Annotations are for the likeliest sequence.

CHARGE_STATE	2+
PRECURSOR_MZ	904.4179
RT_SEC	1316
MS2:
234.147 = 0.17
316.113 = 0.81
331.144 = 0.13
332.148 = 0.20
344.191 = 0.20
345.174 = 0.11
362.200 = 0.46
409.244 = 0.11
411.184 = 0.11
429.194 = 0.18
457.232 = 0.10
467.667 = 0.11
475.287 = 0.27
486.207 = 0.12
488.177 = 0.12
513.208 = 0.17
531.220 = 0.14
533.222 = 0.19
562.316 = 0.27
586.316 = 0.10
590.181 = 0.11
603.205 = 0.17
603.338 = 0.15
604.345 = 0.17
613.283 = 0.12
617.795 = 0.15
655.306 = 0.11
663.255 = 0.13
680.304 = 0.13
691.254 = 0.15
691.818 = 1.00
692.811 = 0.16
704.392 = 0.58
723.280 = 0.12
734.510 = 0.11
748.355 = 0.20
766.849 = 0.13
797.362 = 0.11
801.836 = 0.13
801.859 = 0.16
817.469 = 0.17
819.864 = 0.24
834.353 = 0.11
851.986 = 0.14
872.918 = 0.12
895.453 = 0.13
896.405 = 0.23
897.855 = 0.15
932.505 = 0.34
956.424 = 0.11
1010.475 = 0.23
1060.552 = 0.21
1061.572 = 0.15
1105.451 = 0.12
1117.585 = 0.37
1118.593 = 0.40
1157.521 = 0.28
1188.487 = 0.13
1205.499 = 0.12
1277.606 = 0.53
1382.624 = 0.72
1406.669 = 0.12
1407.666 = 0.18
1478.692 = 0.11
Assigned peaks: 234.15 (y2+) | 362.20 (y3+) | 475.29 (y4+) | 603.34 (y5+) | 704.39 (y6+) | 817.47 (y7+) | 932.51 (y8+) | 1060.55 (y9+) | 1117.59 (y10+) | 1277.61 (y11+) | 1406.67 (y12+) | 331.14 (b3+) | 531.22 (b5+) | 691.25 (b6+) | 1205.50 (b11+) | 344.19 (y3-H2O+) | 345.17 (y3-NH3+) | 586.32 (y5-NH3+) | 513.21 (b5-H2O+) | 1188.49 (b11-NH3+) | 663.26 (a6+) | 1118.59 (y10+ iso1) | 1407.67 (y12+ iso1)
Match: GLC[Carbamidomethyl]AEC[Carbamidomethyl]GQDLTQLQSK
Confidence in the match: high
Competing matches: none close
Modified residues: carbamidomethylation on C3 and carbamidomethylation on C6; Calculated mass: 1806.8240 Da; Intensity explained: 39%; Source protein: RNA polymerase II subunit A C-terminal domain phosphatase (Ctdp1, Q7TSG2); Position in protein: 122-137

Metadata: Source organism: Mus musculus. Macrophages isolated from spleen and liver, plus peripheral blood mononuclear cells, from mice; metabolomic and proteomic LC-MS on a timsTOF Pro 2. Sample conditions: material: spleen macrophages; health: beta-thalassemia; genotype: Hbbth3/+ (heterozygous beta1/beta2 globin deletion). Proteolysis was carried out with trypsin. Instrument: timsTOF Pro 2.